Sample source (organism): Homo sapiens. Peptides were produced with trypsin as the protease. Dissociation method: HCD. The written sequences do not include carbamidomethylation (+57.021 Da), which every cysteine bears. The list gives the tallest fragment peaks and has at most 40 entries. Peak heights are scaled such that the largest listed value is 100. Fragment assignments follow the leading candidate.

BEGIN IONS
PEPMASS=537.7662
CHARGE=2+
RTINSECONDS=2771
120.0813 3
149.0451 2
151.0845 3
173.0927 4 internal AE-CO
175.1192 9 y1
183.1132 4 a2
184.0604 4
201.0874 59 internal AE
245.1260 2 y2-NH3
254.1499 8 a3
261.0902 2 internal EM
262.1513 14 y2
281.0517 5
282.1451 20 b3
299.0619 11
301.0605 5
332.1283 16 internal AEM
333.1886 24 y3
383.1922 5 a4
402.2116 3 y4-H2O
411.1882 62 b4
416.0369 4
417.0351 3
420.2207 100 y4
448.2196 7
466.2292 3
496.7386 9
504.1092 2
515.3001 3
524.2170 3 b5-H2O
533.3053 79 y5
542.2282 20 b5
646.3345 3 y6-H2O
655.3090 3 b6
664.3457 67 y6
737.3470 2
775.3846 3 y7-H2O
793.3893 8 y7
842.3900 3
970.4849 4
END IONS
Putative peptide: (pyro)-QVAEMLSASR (0.99)
Mods: cyclisation to pyroglutamate on the N-terminus
Chemical formula: C44H75N13O16S
Calculated mass: 1073.5175 Da
Precursor mass error: +0.3 ppm
Intensity explained: 88%
Bond coverage: 7 of 9
Protein: E3 SUMO-protein ligase ZBED1 (ZBED1, O96006)
Organism: Homo sapiens
Measured neutral mass: 1073.518 Da